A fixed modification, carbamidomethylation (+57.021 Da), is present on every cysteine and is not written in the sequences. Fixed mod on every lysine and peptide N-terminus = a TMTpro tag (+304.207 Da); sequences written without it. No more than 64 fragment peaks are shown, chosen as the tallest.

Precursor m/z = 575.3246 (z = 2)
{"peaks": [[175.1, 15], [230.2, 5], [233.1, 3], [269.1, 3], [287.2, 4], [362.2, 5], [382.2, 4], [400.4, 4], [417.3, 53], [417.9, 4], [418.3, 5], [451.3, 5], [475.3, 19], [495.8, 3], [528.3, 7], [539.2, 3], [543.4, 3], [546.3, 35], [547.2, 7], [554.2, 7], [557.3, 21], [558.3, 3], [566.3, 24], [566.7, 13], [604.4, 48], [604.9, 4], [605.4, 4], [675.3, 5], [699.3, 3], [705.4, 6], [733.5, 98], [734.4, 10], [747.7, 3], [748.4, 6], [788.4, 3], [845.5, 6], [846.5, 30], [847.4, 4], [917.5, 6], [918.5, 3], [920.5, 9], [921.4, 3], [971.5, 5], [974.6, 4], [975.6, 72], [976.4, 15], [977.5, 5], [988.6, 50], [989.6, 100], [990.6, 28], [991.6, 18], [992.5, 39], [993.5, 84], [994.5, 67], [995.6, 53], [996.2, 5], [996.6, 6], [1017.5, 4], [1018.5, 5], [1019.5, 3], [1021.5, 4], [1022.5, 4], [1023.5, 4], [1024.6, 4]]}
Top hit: GLEELER
ID confidence: 0.99
Mass error: -1.3 ppm
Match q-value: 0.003
Protein match: Serpin B12 (SERPINB12, Q96P63)
Species: Homo sapiens
Order not fixed by the main ion series: none
Matched peaks: 175.1 y(1), 287.2 y(2)-NH3, 362.2 b(1), 417.3 y(3), 475.3 b(2), 528.3 y(4)-H2O, 546.3 y(4), 547.2 y(4) isotope, 566.3 precursor-H2O²⁺, 604.4 b(3), 705.4 a(4), 733.5 b(4), 734.4 b(4) isotope, 788.4 y(6), 846.5 b(5), 847.4 b(5) isotope, 975.6 b(6), 976.4 b(6) isotope

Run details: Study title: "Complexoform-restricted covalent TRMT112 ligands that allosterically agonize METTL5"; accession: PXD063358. The analysed material came from Homo sapiens. Experimental condition: strain: Ramos; material: cells; extract: streptavidin enrichment of probe-labelled proteins (protein-directed ABPP); method: TMT multiplex, MS3, Orbitrap; multiplexed conditions: DMSO or competitors FWG-1A, FWG-1B, FWG-2A, FWG-2B (50 µM, 3 h) followed by alkyne probes FWG-3A, FWG-3B, FWG-4A, FWG-4B (10 µM, 1 h); fraction: 03. Proteolysis: trypsin. Spectra were acquired by CID fragmentation. Expect fragment mass errors of up to 0.5 m/z.